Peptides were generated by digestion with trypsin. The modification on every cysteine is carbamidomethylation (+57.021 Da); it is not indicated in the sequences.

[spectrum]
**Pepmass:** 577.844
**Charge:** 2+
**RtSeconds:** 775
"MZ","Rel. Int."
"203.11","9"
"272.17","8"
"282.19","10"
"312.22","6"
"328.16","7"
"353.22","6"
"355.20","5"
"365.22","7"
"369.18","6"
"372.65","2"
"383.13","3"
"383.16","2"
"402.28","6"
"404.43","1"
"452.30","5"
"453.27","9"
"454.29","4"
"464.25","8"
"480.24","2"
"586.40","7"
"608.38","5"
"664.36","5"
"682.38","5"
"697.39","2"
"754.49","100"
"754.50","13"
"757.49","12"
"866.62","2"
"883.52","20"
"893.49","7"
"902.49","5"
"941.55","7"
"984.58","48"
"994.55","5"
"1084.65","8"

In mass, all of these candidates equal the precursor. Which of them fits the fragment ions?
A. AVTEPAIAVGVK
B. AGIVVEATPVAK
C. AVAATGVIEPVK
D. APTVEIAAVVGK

Answer A: AVTEPAIAVGVK. b and y ions that find a matching peak: 6 for A, 0 for B, 1 for C and 2 for D.

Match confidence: firm, 99%
Peak annotations: 353.22 internal PAIA, 402.28 y_4, 480.24 b_5-H2O, 586.40 y_6, 664.36 b_7-H2O, 682.38 b_7, 754.49 y_8, 883.52 y_9, 984.58 y_10